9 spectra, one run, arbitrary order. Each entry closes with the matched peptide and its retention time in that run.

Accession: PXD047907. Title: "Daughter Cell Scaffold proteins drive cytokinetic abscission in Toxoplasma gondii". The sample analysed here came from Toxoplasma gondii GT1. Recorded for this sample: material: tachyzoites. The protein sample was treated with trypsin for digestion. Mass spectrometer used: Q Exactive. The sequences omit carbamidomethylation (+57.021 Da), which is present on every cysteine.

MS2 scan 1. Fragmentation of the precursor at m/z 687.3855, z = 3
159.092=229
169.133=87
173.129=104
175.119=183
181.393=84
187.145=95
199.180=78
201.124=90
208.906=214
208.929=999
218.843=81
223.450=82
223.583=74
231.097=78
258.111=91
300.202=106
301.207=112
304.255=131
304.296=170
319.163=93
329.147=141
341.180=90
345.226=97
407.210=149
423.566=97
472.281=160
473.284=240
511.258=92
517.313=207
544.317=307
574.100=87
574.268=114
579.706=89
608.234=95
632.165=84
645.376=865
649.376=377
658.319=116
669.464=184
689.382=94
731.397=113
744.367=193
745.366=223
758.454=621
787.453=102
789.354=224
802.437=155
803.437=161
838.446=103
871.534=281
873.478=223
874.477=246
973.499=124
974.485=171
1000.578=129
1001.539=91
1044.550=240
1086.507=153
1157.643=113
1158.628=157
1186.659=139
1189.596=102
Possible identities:
- LSSALLSTTWEILTAQVAR (confidence 0.99)
Ions assigned:
- imm. W, 159.092
- a2, 173.129
- y1, 175.119
- b2, 201.124
- b4-H2O, 341.180
- y3, 345.226
- b5, 472.281
- y4, 473.284
- y5, 544.317
- y6, 645.376
- y7, 758.454
- y8, 871.534
- b9, 874.477
- y9, 1000.578
- y10, 1186.659
- b11, 1189.596
Eluted at 61.1 min

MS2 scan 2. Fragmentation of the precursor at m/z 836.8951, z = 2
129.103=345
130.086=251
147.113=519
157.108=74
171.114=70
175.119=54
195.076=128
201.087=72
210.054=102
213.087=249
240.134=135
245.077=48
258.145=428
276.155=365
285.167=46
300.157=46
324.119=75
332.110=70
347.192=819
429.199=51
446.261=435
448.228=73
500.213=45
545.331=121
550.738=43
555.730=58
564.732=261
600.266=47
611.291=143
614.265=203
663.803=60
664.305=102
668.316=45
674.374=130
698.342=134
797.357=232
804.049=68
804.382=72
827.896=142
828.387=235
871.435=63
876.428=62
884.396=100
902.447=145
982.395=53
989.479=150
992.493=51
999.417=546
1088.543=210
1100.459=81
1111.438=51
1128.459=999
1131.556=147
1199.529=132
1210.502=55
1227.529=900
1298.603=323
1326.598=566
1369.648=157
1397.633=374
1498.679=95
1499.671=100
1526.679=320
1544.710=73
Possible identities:
- RQYYGESDEVVAEK (confidence 0.99)
Ions assigned:
- y1-H2O, 129.103
- y1-NH3, 130.086
- y1, 147.113
- internal-VA, 171.114
- internal-AE, 201.087
- internal-DE, 245.077
- y2-H2O, 258.145
- y2, 276.155
- b2, 285.167
- internal-VAE, 300.157
- internal-ESD, 332.110
- y3, 347.192
- y4, 446.261
- b3, 448.228
- b8²⁺, 500.213
- y5, 545.331
- b9-H2O²⁺, 555.730
- b9²⁺, 564.732
- b4, 611.291
- b10²⁺, 614.265
- b11²⁺, 663.803
- b5, 668.316
- y6, 674.374
- b6, 797.357
- prec-H2O²⁺, 827.896
- prec-NH3²⁺, 828.387
- y8, 876.428
- b7, 884.396
- b8-NH3, 982.395
- b8, 999.417
- a9, 1100.459
- b9-NH3, 1111.438
- b9, 1128.459
- a10, 1199.529
- b10-NH3, 1210.502
- b10, 1227.529
- a11, 1298.603
- b11, 1326.598
- b12, 1397.633
- y13-H2O, 1498.679
- y13-H2O+i, 1499.671
- b13, 1526.679
Eluted at 22.4 min

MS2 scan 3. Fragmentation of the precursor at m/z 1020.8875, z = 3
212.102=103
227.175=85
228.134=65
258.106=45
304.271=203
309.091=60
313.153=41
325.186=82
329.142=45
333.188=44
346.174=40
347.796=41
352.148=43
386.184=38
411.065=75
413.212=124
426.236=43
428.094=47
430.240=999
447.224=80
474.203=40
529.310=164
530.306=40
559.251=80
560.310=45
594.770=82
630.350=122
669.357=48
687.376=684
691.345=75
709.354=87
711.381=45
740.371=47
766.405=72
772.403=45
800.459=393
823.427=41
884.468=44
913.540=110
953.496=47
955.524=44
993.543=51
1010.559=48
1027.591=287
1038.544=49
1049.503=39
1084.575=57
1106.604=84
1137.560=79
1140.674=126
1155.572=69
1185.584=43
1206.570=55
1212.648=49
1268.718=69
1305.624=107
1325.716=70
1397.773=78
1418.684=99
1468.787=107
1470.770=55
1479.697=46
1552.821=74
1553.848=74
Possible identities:
- LLMSYTPFTTPNLLAEQINLLGTVPGTR (confidence 0.99)
Ions assigned:
- internal-PN, 212.102
- b2, 227.175
- internal-NL, 228.134
- internal-EQ, 258.106
- internal-PNL, 325.186
- internal-AEQ, 329.142
- y3, 333.188
- internal-TPF, 346.174
- internal-SYT, 352.148
- y4-NH3, 413.212
- internal-TPNL, 426.236
- y4, 430.240
- internal-TPFT, 447.224
- y5, 529.310
- y6, 630.350
- y7-H2O, 669.357
- y7, 687.376
- b6-H2O, 691.345
- b6, 709.354
- y8, 800.459
- y9, 913.540
- b8, 953.496
- y10-NH3, 1010.559
- y10, 1027.591
- b10-H2O, 1137.560
- y11, 1140.674
- b10, 1155.572
- y12, 1268.718
- y13, 1397.773
- y14, 1468.787
Eluted at 62.9 min

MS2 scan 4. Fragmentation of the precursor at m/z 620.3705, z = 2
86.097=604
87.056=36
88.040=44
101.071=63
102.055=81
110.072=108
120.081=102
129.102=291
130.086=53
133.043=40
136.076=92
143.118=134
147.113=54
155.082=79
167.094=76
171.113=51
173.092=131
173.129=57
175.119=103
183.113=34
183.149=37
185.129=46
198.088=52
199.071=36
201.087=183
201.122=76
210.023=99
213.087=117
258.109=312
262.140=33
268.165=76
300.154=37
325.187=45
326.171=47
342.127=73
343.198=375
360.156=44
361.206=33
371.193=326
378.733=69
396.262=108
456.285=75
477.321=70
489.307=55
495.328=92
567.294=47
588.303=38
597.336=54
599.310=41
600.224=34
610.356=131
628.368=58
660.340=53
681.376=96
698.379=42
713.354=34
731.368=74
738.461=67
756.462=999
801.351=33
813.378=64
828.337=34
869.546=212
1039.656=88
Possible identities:
- AEGIIPGIKVDK (confidence 0.99)
Ions assigned:
- imm. L/I, 86.097
- imm. D, 88.040
- imm. E, 102.055
- y1-H2O, 129.102
- y1-NH3, 130.086
- internal-GI-CO, 143.118
- y1, 147.113
- internal-PG, 155.082
- internal-GI, 171.113
- a2, 173.092
- b2, 201.087
- b3, 258.109
- y2, 262.140
- internal-IPG, 268.165
- internal-EGI, 300.154
- y3-H2O, 343.198
- y3, 361.206
- b4, 371.193
- y7²⁺, 378.733
- internal-PGIK, 396.262
- internal-IKVD, 456.285
- y4, 489.307
- internal-PGIKV, 495.328
- internal-PGIKVD, 610.356
- y7, 756.462
- y8, 869.546
- y10, 1039.656
Eluted at 30.4 min

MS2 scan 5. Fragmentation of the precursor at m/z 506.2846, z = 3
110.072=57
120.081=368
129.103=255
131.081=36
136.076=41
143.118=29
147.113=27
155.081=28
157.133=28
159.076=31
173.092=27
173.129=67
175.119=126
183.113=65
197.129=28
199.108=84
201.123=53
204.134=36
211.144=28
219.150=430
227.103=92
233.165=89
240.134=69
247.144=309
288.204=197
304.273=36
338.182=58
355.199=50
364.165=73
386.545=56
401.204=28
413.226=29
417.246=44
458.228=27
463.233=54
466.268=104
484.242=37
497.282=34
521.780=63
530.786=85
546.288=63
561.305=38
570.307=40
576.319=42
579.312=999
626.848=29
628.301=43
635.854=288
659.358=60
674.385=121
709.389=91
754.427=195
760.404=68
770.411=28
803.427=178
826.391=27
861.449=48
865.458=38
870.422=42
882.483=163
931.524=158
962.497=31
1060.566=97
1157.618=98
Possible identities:
- VFLPEKEKEEIR (confidence 0.99)
Ions assigned:
- imm. F, 120.081
- y1, 175.119
- internal-PE-CO, 199.108
- internal-LP, 211.144
- a2, 219.150
- internal-PE, 227.103
- b2, 247.144
- y2, 288.204
- internal-PEK, 355.199
- y9³⁺, 386.545
- b7-H2O²⁺, 413.226
- y3, 417.246
- y7²⁺, 466.268
- internal-PEKE, 484.242
- y8-H2O²⁺, 521.780
- y8²⁺, 530.786
- y4, 546.288
- y9-H2O²⁺, 570.307
- y9²⁺, 579.312
- y10-H2O²⁺, 626.848
- y10²⁺, 635.854
- y5, 674.385
- y11²⁺, 709.389
- y6, 803.427
- y7, 931.524
- y8, 1060.566
- y9, 1157.618
Eluted at 22.8 min

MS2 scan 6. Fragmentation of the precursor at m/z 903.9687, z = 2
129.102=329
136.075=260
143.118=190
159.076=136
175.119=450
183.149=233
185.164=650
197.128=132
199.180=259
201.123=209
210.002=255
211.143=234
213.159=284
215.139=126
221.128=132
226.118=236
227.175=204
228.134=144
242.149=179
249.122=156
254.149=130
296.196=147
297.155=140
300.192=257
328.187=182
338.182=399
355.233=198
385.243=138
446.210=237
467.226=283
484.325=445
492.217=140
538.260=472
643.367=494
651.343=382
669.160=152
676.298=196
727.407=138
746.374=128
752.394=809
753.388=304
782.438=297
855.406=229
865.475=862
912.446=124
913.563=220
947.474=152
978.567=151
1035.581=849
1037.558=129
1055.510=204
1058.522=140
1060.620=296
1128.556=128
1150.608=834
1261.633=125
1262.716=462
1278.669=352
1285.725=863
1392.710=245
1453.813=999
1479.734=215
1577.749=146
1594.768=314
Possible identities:
- LVDSNQDGLLTLAEYR (confidence 0.99)
Ions assigned:
- imm. Y, 136.075
- y1, 175.119
- a2, 185.164
- internal-LT-H2O, 197.128
- internal-LL-CO, 199.180
- b2, 213.159
- internal-LT, 215.139
- internal-LL, 227.175
- a3, 300.192
- b3, 328.187
- y2, 338.182
- internal-GLLT, 385.243
- y3, 467.226
- y4, 538.260
- y5, 651.343
- y6, 752.394
- y7, 865.475
- y8, 978.567
- y9, 1035.581
- y10, 1150.608
- y11-NH3, 1261.633
- y11, 1278.669
- y12, 1392.710
- y13, 1479.734
- y14-NH3, 1577.749
- y14, 1594.768
Eluted at 43.1 min

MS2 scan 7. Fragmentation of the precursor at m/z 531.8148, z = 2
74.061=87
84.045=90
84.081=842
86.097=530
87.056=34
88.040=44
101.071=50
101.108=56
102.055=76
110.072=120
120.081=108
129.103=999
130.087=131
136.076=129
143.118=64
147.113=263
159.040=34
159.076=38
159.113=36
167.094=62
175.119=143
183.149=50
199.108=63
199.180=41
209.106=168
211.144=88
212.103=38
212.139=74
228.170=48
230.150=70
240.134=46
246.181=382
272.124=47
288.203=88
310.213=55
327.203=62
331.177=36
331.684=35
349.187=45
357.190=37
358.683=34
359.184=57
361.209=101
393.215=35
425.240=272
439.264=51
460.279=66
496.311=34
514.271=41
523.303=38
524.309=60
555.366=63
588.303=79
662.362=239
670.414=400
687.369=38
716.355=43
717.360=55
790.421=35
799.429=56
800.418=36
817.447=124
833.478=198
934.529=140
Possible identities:
- KTYPLVDVK (confidence 0.99)
Ions assigned:
- imm. T, 74.061
- imm. K-NH3, 84.081
- imm. L/I, 86.097
- imm. D, 88.040
- a1, 101.108
- y1-H2O, 129.103
- y1-NH3, 130.087
- imm. Y, 136.076
- y1, 147.113
- b2-H2O, 212.139
- y2-H2O, 228.170
- b2, 230.150
- y2, 246.181
- internal-PLV, 310.213
- y3, 361.209
- b3, 393.215
- internal-PLVD, 425.240
- y4, 460.279
- prec-NH3²⁺, 523.303
- internal-PLVDV, 524.309
- y6, 670.414
- b7-H2O, 799.429
- b7-NH3, 800.418
- b7, 817.447
- y7, 833.478
- y8, 934.529
Eluted at 22.9 min

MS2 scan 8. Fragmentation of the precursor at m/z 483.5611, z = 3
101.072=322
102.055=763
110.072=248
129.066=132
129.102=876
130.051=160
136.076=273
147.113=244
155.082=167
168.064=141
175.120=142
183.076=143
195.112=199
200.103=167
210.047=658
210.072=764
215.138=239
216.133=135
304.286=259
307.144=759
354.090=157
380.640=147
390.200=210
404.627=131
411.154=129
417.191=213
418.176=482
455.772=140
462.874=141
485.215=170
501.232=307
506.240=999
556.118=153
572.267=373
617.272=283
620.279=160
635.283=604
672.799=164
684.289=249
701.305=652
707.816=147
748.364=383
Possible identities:
- KEDQAELEAQCK (confidence 0.99)
Ions assigned:
- imm. Q, 101.072
- imm. E, 102.055
- y1-H2O, 129.102
- y1, 147.113
- internal-QA, 200.103
- y2, 307.144
- y3-H2O, 417.191
- y3-NH3, 418.176
- b4, 501.232
- y4, 506.240
- b5, 572.267
- y5-H2O, 617.272
- y5, 635.283
- b6-NH3, 684.289
- b6, 701.305
- y6, 748.364
Eluted at 13.4 min

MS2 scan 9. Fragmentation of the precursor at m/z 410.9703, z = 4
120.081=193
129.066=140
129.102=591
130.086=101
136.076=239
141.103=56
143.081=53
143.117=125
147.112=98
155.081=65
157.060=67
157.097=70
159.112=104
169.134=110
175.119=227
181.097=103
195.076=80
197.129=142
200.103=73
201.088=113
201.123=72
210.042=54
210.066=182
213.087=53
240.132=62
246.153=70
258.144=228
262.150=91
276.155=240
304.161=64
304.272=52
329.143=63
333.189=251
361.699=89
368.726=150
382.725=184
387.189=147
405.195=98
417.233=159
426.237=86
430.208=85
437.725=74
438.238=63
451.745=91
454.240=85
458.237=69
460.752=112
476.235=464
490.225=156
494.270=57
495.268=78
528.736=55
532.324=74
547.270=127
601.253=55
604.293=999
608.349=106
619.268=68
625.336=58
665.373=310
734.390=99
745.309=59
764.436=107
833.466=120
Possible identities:
- KSHAALGVSSVGAAEEK (confidence 0.99)
Ions assigned:
- internal-GA, 129.066
- y1-H2O, 129.102
- y1-NH3, 130.086
- internal-AA, 143.081
- y1, 147.112
- internal-GV, 157.097
- internal-GAA, 200.103
- internal-AE, 201.088
- y2-H2O, 258.144
- y2, 276.155
- internal-GAAE, 329.143
- b7²⁺, 333.189
- b8²⁺, 382.725
- y3-H2O, 387.189
- y3, 405.195
- b9-H2O²⁺, 417.233
- b9²⁺, 426.237
- y9-H2O²⁺, 430.208
- b10-H2O²⁺, 460.752
- y4, 476.235
- b5, 495.268
- y5, 547.270
- y6, 604.293
- b6, 608.349
- b7, 665.373
- b8, 764.436
- b9-H2O, 833.466
Eluted at 17.7 min